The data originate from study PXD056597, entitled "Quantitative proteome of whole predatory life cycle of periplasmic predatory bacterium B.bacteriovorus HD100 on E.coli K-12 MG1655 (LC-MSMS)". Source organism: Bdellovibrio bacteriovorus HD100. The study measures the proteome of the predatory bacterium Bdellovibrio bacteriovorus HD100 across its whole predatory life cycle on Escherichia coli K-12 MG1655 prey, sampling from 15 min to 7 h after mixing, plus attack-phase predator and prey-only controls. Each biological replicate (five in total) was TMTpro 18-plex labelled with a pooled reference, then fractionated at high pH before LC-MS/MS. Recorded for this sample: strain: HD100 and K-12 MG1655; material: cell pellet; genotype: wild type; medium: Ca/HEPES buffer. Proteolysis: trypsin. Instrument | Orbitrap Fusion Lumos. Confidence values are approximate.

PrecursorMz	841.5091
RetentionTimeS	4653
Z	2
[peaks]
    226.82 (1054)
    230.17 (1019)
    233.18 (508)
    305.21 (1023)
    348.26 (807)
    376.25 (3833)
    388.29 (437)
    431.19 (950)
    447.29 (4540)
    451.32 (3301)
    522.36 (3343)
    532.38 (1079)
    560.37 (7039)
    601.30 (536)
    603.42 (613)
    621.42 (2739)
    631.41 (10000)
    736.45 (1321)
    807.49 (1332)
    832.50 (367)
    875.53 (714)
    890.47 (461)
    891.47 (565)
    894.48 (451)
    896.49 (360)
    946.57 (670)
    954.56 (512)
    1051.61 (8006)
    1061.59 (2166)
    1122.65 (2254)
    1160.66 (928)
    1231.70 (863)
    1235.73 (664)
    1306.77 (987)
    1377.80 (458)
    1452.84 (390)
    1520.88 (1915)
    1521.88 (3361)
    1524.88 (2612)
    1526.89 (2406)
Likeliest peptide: [+304.2071]-AALAPFADVAK[+304.2071] - 99%
Formula: C66[13C]14H130N14[15N]4O20; Theoretical neutral mass: 1681.0060 Da; Error: -1.4 ppm; Matched intensity: 79%; Backbone bonds with an ion: 10 of 10; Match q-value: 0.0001; Residues the ladder does not order: none
Fragment annotation: intact tag at 305.21; a1 at 348.26; b1 at 376.25; internal PFAD at 431.19; b2 at 447.29; y1 at 451.32; y2 at 522.36; a3 at 532.38; b3 at 560.37; internal PFADVA at 601.30; y3-H2O at 603.42; y3 at 621.42; b4 at 631.41; y4 at 736.45; y5 at 807.49; p-H2O^2 at 832.50; b6 at 875.53; b7 at 946.57; y6 at 954.56; y7 at 1051.61; b8 at 1061.59; y8 at 1122.65; b9 at 1160.66; b10 at 1231.70; y9 at 1235.73; y10 at 1306.77